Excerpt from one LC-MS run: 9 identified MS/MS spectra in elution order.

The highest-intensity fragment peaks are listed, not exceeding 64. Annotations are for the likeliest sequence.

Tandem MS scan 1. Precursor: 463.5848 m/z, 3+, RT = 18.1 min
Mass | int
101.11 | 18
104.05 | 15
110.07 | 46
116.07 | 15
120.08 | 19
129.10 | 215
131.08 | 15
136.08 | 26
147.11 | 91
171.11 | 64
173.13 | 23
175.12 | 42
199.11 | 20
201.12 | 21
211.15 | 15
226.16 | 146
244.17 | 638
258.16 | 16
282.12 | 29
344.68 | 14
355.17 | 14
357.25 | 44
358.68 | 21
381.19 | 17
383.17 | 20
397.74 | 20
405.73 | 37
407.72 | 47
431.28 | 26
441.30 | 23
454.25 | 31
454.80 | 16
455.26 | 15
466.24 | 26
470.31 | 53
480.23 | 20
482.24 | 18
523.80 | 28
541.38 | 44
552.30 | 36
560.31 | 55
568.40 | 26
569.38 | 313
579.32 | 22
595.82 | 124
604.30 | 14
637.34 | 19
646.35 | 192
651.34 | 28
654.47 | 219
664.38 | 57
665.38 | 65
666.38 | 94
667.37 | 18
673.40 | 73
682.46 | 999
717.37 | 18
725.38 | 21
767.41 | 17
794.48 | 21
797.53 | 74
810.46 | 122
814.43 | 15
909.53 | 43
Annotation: 175.12: y1; 560.31: y5; 673.40: y6; 810.46: y7; 405.73: y7(2+); 909.53: y8; 455.26: y8(2+); 523.80: y9(2+); 552.30: y10(2+); 595.82: y11(2+); 646.35: y12(2+); 199.11: b2; 480.23: b5; 358.68: b7(2+); 637.34: y12-18(2+); 171.11: a2; 282.12: internal-SGH; 381.19: internal-SGHV; 383.17: internal-TSGH; 101.11: immonium K; 110.07: immonium H
Proposed sequence: PTSGHVHLEAGKR (very strong)
Mods: none; Precursor error: +0.4 ppm; Taxon: Cellulophaga lytica

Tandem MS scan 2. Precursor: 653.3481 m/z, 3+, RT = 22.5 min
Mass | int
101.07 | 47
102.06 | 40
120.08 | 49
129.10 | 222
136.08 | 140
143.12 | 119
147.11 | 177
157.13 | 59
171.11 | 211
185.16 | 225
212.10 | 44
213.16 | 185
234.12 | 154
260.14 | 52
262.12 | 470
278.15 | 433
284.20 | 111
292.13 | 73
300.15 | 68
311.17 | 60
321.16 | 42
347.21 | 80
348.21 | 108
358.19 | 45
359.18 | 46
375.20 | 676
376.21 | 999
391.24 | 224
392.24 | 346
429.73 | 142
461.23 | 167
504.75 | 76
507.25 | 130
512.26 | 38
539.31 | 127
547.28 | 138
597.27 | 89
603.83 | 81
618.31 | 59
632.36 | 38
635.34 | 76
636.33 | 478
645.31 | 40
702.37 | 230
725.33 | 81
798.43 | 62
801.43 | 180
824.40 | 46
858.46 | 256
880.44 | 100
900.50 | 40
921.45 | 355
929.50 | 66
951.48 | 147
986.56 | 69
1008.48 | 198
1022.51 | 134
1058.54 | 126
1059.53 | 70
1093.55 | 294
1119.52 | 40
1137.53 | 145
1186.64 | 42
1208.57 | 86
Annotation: 147.11: y1; 632.36: y6; 858.46: y8; 429.73: y8(2+); 929.50: y9; 1058.54: y10; 702.37: b7; 801.43: b8; 900.50: b9; 129.10: y1-18; 120.08: b3-18(2+); 102.06: immonium E; 136.08: immonium Y
Proposed sequence: KAGYAPNVVEAPESTSPLK (strong)
Mods: none; Precursor error: +3.5 ppm; Taxon: Cellulophaga lytica

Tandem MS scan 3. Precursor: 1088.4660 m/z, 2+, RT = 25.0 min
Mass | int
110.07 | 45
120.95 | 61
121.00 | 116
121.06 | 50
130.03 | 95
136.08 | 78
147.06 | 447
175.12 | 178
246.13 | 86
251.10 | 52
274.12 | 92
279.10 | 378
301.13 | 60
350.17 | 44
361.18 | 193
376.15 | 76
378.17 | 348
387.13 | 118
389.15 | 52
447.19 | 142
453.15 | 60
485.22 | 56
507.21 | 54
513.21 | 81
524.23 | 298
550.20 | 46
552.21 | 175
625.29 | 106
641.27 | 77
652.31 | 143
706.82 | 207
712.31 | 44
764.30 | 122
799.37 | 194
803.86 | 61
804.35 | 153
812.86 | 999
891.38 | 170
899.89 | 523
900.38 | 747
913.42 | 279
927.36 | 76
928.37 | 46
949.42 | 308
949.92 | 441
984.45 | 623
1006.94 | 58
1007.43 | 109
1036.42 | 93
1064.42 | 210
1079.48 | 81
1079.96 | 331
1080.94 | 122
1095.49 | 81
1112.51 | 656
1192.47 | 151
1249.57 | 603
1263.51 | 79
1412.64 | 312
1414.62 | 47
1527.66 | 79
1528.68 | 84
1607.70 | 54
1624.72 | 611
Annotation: 175.12: y1; 361.18: y3; 652.31: y5; 799.37: y6; 913.42: y7; 984.45: y8; 1112.51: y9; 1249.57: y10; 625.29: y10(2+); 1412.64: y11; 706.82: y11(2+); 1527.66: y12; 1624.72: y13; 812.86: y13(2+); 899.89: y14(2+); 949.42: y15(2+); 1006.94: y16(2+); 279.10: b2; 378.17: b3; 552.21: b4; 927.36: b7; 1064.42: b8; 1192.47: b9; 1263.51: b10; 1095.49: y9-17; 803.86: y13-18(2+); 804.35: y13-17(2+); 891.38: y14-17(2+); 928.37: b15-17(2+); 251.10: a2; 350.17: a3; 1036.42: a8; 1079.96: precursor-17(2+); 246.13: internal-VC[+71.0371]-28; 274.12: internal-VC[+71.0371]; 301.13: internal-YH; 376.15: internal-PDY; 387.13: internal-C[+71.0371]PD; 389.15: internal-DVC[+71.0371]; 513.21: internal-PDYH; 550.20: internal-C[+71.0371]PDY; 641.27: internal-PDYHQ; 712.31: internal-PDYHQA; 110.07: immonium H; 136.08: immonium Y; 900.38: y14(2+)+i; 949.92: y15(2+)+i; 1528.68: y12+i
Proposed sequence: YDVC[+71.0371]PDYHQANFQYGER (strong)
Taxon: Cellulophaga lytica

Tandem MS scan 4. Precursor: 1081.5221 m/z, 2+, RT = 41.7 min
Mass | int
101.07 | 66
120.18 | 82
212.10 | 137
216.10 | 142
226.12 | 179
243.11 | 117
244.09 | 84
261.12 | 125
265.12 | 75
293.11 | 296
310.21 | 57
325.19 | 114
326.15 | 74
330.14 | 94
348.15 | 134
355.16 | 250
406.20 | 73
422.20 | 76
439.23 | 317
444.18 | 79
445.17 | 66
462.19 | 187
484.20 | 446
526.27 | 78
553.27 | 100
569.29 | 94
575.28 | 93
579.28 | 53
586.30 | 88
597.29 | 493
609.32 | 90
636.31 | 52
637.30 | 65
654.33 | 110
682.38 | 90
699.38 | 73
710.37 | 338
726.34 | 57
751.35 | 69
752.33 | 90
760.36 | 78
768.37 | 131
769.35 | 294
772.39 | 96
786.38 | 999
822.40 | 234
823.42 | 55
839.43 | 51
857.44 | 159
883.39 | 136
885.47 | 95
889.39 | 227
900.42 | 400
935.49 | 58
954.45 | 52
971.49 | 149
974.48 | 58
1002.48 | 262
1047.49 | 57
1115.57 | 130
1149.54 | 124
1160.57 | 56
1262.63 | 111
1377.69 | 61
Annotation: 261.12: y2; 348.15: y3; 462.19: y4; 575.28: y5; 786.38: y7; 900.42: y8; 1047.49: y9; 1160.57: y10; 293.11: b2; 406.20: b3; 760.36: b6; 889.39: b7; 1002.48: b8; 1115.57: b9; 1262.63: b10; 243.11: y2-18; 244.09: y2-17; 330.14: y3-18; 444.18: y4-18; 445.17: y4-17; 768.37: y7-18; 769.35: y7-17; 883.39: y8-17; 265.12: a2; 974.48: a8; 212.10: internal-NP; 216.10: internal-SQ; 226.12: internal-PQ; 325.19: internal-PNI; 326.15: internal-NPN; 355.16: internal-PQE; 439.23: internal-NPNI; 484.20: internal-PQEE; 597.29: internal-PQEEI; 654.33: internal-PNINSQ; 710.37: internal-PQEEIL; 101.07: immonium Q
Proposed sequence: YEIPQEEILFNPNINSQN (very strong)
Mods: none; Precursor error: -1.4 ppm; Taxon: Cellulophaga lytica

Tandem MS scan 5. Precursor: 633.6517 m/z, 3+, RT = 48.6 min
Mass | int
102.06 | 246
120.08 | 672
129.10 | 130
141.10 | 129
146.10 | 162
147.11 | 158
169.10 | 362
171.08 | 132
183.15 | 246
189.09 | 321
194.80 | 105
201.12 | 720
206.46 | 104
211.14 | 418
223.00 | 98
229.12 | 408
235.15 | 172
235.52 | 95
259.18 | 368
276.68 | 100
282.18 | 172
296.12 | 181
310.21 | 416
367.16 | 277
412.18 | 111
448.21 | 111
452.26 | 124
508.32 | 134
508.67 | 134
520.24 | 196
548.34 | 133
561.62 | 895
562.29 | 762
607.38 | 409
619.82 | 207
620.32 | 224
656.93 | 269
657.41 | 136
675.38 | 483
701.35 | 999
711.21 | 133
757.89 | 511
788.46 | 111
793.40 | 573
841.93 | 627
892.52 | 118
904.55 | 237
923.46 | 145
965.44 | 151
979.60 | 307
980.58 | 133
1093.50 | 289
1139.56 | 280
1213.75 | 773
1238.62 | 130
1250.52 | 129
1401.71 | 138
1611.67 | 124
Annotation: 147.11: y1; 562.29: y5; 675.38: y6; 788.46: y7; 1139.56: y10; 1238.62: y11; 619.82: y11(2+); 1401.71: y12; 701.35: y12(2+); 757.89: y13(2+); 793.40: y14(2+); 841.93: y15(2+); 561.62: y15(3+); 129.10: y1-18; 201.12: y2-17; 296.12: b3-18; 367.16: b4-18; 1093.50: b10-18; 102.06: a1; 189.09: a2; 141.10: internal-PA-28; 169.10: internal-PA; 282.18: internal-PAI; 620.32: y11(2+)+i
Proposed sequence: ESPAIYVAEELLSEQAK plus a sodium ion in place of a proton (+21.982 Da), site not determined (strong)
Taxon: Cellulophaga lytica

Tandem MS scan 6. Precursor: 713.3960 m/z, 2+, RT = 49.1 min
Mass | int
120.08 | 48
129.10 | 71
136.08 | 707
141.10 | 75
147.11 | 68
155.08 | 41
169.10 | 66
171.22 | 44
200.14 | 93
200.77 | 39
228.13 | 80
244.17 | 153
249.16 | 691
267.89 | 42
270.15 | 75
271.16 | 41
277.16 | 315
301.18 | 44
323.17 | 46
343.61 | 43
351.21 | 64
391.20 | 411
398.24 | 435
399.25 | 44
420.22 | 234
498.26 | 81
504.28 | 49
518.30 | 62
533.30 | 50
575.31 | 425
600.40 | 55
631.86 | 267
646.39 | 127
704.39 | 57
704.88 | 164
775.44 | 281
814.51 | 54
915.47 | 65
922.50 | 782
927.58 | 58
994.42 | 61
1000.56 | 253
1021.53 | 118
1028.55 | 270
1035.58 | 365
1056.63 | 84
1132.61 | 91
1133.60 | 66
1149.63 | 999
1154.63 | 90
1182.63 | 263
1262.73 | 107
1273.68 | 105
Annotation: 147.11: y1; 244.17: y2; 301.18: y3; 398.24: y4; 775.44: y7; 922.50: y8; 1035.58: y9; 518.30: y9(2+); 1149.63: y10; 575.31: y10(2+); 1262.73: y11; 631.86: y11(2+); 277.16: b2; 391.20: b3; 504.28: b4; 915.47: b7; 1028.55: b8; 1182.63: b10; 129.10: y1-18; 1132.61: y10-17; 249.16: a2; 1154.63: a10; 704.39: precursor-18(2+); 704.88: precursor-17(2+); 200.14: internal-LN-28; 228.13: internal-LN; 120.08: immonium F; 136.08: immonium Y
Proposed sequence: YLNLFEIIPGPK + a sodium ion in place of a proton (+21.982 Da) (site open) (strong)
Taxon: Cellulophaga lytica

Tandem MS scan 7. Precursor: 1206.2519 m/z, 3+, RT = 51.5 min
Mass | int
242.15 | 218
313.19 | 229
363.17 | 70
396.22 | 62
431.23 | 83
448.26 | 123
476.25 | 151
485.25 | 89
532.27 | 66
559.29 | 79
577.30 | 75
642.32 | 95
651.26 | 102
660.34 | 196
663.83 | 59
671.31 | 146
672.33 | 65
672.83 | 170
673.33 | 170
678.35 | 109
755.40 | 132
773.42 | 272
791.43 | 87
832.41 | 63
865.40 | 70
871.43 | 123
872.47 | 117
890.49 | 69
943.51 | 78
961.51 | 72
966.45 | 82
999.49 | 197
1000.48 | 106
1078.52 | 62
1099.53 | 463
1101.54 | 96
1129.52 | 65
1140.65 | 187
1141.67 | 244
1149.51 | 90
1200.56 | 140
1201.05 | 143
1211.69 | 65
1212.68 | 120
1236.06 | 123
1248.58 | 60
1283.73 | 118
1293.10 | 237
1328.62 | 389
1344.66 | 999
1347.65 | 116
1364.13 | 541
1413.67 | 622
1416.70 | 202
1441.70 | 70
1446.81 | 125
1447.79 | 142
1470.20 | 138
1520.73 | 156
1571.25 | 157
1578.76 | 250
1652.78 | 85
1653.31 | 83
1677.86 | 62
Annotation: 485.25: y3; 671.31: y5; 871.43: y7; 999.49: y9; 1344.66: y12; 672.83: y12(2+); 1578.76: y14; 1677.86: y15; 1200.56: y22(2+); 1236.06: y23(2+); 1293.10: y24(2+); 1328.62: y25(2+); 1364.13: y26(2+); 1413.67: y27(2+); 1470.20: y28(2+); 1520.73: y29(2+); 1571.25: y30(2+); 1652.78: y31(2+); 242.15: b3; 313.19: b4; 476.25: b5; 577.30: b6; 678.35: b7; 791.43: b8; 890.49: b9; 1441.70: b15; 663.83: y12-18(2+); 559.29: b6-18; 660.34: b7-18; 773.42: b8-18; 943.51: b10-18; 431.23: internal-VYAP; 673.33: y12(2+)+i
Proposed sequence: GALAYTTIVAANASDPAAMQVYAPFTGASIGEYFR with a sodium ion in place of a proton (+21.982 Da); the site is not settled (strong)
Taxon: Cellulophaga lytica

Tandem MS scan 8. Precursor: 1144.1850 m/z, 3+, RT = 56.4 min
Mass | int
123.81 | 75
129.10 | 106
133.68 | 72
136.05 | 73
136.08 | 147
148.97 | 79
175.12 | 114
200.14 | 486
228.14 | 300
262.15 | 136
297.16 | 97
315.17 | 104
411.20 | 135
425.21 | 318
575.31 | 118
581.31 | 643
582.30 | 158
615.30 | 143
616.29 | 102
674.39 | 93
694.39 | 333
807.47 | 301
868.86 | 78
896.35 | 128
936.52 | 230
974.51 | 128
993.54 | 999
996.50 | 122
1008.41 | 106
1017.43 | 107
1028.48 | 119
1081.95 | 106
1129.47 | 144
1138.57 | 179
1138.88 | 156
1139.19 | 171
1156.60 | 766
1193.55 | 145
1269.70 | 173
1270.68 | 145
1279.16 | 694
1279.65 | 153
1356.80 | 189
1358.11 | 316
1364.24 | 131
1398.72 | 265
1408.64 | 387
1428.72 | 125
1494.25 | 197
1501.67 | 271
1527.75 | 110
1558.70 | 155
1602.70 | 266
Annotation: 175.12: y1; 262.15: y2; 425.21: y3; 581.31: y5; 694.39: y6; 807.47: y7; 936.52: y8; 993.54: y9; 1156.60: y10; 1269.70: y11; 1398.72: y12; 1028.48: y17(2+); 1358.11: y23(2+); 1408.64: y24(2+); 1501.67: y25(2+); 1558.70: y26(2+); 228.14: b2; 315.17: b3; 615.30: b5; 297.16: b3-18; 411.20: b4-18; 200.14: a2; 136.08: immonium Y
Proposed sequence: NLSNWTSDQTNNYDDLEELYGELLGVYSR plus a sodium ion in place of a proton (+21.982 Da), site not determined (strong)
Taxon: Cellulophaga lytica

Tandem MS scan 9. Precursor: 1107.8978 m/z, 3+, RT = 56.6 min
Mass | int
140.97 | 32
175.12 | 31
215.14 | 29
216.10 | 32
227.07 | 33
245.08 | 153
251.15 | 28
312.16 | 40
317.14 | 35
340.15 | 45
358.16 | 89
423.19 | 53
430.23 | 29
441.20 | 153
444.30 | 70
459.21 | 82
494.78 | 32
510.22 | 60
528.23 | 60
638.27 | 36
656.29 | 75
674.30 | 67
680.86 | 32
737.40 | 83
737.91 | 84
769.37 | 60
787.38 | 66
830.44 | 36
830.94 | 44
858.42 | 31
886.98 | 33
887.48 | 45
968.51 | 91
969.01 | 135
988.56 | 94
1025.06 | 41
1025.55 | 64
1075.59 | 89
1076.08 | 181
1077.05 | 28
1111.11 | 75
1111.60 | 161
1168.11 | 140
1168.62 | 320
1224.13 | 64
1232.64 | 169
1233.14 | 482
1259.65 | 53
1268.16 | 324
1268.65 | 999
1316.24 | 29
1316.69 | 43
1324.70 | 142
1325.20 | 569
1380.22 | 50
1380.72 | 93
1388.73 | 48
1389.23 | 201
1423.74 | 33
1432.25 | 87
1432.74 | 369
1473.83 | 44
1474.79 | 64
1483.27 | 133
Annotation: 175.12: y1; 444.30: y3; 988.56: y9; 494.78: y9(2+); 680.86: y13(2+); 737.40: y14(2+); 830.44: y16(2+); 886.98: y17(2+); 968.51: y18(2+); 1025.06: y19(2+); 1075.59: y20(2+); 1111.11: y21(2+); 1168.11: y22(2+); 1232.64: y23(2+); 1268.16: y24(2+); 1324.70: y25(2+); 1388.73: y26(2+); 1432.25: y27(2+); 245.08: b2; 358.16: b3; 459.21: b4; 674.30: b6; 787.38: b7; 858.42: b8; 1224.13: y23-17(2+); 1259.65: y24-17(2+); 1380.22: y26-17(2+); 1423.74: y27-17(2+); 227.07: b2-18; 340.15: b3-18; 441.20: b4-18; 528.23: b5-18; 656.29: b6-18; 769.37: b7-18; 317.14: internal-TSQ; 430.23: internal-LTSQ; 737.91: y14(2+)+i; 830.94: y16(2+)+i; 887.48: y17(2+)+i; 969.01: y18(2+)+i; 1025.55: y19(2+)+i; 1168.62: y22(2+)+i; 1233.14: y23(2+)+i; 1380.72: y26-17(2+)+i
Proposed sequence: EDLTSQLAENATIYLADISGLDAVATSDLRR (very strong)
Mods: none; Precursor error: -0.6 ppm; Taxon: Cellulophaga lytica

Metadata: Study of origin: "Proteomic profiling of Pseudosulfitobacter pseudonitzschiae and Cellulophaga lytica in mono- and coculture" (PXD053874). Species listed for the study: Cellulophaga lytica and Pseudosulfitobacter pseudonitzschiae. The protein sample was treated with trypsin for digestion. The instrument in this experiment was Orbitrap Exploris 480; ions were fragmented by HCD.